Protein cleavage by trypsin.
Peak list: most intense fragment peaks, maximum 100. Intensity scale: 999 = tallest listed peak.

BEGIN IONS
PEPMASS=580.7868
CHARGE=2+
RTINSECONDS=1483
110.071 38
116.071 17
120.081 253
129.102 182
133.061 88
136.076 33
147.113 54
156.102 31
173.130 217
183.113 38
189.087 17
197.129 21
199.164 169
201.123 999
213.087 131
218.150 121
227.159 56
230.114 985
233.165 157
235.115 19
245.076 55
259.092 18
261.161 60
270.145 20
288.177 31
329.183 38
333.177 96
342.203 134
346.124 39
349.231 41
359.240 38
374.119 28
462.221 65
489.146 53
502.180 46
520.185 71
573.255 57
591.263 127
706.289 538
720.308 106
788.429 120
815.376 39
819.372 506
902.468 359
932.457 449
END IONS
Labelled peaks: [(147.11, "y1"), (218.15, "y2"), (333.18, "y3"), (462.22, "y4"), (591.26, "y5"), (706.29, "y6"), (819.37, "y7"), (932.46, "y8"), (342.20, "b3"), (129.10, "y1-H2O"), (573.26, "y5-H2O"), (201.12, "a2"), (245.08, "DE internal"), (259.09, "EE internal"), (374.12, "DEE internal"), (489.15, "DEED internal")]
Match: DILIDEEDAK (almost certain, 99%)
Modified residues: none
Monoisotopic mass: 1159.5608 Da
Backbone bonds with an ion: 8 of 9
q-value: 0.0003
Precursor neutral mass: 1159.559 Da